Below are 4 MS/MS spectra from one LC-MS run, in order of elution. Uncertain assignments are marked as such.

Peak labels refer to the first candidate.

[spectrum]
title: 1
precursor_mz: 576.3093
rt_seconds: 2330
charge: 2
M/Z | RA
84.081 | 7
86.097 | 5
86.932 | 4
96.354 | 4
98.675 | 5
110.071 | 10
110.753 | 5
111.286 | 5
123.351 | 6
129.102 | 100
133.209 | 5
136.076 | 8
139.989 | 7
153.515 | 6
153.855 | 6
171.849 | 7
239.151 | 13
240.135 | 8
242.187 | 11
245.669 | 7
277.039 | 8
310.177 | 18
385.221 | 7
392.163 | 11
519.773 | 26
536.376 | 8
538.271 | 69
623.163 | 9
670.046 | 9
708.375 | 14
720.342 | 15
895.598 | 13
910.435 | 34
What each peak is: 129.102 = y1-H2O | 538.271 = y4 | 910.435 = y8 | 519.773 = y9^2+ | 310.177 = y2 | 708.375 = y6 | 242.187 = b2 | 392.163 = internal PMY | 136.076 = imm. Y | 84.081 = imm. K-NH3 | 86.097 = imm. L/I
Possible sequences:
1. LKSDGIPMYK [85%]
2. something unlisted [15%]
Modifications: none; Mass error: -1.4 ppm

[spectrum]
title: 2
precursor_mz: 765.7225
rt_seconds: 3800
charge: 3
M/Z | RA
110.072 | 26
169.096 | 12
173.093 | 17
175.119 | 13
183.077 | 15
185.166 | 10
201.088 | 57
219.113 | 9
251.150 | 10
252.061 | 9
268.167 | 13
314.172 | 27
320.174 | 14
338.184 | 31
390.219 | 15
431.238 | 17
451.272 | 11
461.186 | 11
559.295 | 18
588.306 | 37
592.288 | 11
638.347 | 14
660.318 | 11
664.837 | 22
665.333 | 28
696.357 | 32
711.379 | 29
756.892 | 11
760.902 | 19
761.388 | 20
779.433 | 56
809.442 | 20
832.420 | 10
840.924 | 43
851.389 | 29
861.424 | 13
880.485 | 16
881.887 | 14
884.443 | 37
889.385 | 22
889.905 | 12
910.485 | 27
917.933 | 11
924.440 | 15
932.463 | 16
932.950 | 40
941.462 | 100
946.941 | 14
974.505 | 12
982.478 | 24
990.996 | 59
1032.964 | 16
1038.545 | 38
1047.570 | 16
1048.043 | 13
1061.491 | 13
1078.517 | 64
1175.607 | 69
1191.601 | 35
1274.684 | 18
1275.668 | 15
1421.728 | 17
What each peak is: none
Possible sequences: no confident match
Some peaks fit a peptide that may have been co-isolated: EAIVNSC(cam)VFVHQTLHQANAR (3+, m/z 765.39): 175.119 = y1 | 201.088 = b2 | 314.172 = b3 | 431.238 = y4 | 559.295 = y5 | 696.357 = y6 | 809.442 = y7 | 910.485 = y8 | 1038.545 = y9 | 1175.607 = y10

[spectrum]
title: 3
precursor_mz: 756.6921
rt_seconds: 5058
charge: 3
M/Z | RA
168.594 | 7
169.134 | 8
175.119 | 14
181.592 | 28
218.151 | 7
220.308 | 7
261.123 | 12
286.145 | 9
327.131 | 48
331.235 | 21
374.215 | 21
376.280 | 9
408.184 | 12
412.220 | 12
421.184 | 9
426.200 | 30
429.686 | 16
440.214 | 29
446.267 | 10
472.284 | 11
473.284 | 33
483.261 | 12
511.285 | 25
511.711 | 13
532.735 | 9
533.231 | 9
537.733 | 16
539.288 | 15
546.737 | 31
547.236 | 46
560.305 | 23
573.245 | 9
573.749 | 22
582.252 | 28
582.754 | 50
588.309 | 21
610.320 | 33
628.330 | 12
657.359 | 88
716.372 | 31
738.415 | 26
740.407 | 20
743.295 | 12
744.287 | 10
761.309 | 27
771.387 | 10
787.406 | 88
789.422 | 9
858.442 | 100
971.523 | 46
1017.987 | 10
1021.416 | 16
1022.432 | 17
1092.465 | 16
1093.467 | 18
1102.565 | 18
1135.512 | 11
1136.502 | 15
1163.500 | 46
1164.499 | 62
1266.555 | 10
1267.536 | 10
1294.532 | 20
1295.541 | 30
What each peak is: none
Possible sequences: unidentified
Some peaks fit a peptide that may have been co-isolated: ADRDESSPYAAMLAAQDVAQR (3+, m/z 755.69): 175.119 = y1 | 374.215 = y3 | 473.284 = y4 | 588.309 = y5 | 716.372 = y6 | 761.309 = b7 | 787.406 = y7 | 858.442 = y8 | 971.523 = y9 | 1021.416 = b9 | 1092.465 = b10 | 1102.565 = y10 | 1163.500 = b11 | 1294.532 = b12

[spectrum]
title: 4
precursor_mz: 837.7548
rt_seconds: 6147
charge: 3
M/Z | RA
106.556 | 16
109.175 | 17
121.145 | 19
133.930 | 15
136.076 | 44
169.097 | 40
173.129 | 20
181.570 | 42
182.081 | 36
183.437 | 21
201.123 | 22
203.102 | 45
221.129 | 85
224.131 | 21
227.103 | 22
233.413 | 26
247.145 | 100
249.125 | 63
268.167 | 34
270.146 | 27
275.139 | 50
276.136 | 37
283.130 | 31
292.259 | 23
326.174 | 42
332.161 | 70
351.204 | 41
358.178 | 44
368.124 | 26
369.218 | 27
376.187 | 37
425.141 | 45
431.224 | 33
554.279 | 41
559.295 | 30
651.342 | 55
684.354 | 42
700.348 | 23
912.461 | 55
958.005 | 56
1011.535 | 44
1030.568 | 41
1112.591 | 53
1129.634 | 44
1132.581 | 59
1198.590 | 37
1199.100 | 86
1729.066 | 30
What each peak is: none
Possible sequences: none found

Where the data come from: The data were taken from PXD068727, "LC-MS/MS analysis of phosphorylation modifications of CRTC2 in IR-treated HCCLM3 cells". Derived from Homo sapiens. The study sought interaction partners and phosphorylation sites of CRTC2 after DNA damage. Sample conditions: strain: HCCLM3; material: cells; treatment: ionizing irradiation; extract: CRTC2 pull-down, tryptic digest. Peptides were generated by digestion with trypsin. Setup: Orbitrap Eclipse, HCD.